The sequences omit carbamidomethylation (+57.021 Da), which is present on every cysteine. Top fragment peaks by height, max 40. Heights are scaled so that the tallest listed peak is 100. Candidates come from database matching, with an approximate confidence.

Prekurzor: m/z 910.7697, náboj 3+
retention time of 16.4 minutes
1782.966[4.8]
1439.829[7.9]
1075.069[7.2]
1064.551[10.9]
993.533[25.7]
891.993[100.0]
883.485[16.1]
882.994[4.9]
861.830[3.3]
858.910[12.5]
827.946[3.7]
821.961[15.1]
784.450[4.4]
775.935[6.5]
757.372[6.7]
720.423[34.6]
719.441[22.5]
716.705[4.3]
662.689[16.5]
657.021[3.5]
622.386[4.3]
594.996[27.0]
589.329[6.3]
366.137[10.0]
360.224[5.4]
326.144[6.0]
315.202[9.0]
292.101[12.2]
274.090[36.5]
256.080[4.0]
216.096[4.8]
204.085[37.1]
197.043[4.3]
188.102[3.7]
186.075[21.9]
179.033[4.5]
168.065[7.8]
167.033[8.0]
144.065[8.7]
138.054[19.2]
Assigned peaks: none
Assignment: no confident match

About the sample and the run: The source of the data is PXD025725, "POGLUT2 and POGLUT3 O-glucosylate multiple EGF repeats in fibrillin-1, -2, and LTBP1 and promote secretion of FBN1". Source organism: Homo sapiens. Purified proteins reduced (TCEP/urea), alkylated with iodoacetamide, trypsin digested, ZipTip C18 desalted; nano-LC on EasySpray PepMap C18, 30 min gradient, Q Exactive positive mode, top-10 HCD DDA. Recorded for this sample: strain: HEK293T; material: recombinant protein purified from conditioned medium; genotype: wild type; protein: LTBP1. Peptides were produced with trypsin as the protease. Spectra were recorded on Q Exactive using HCD fragmentation.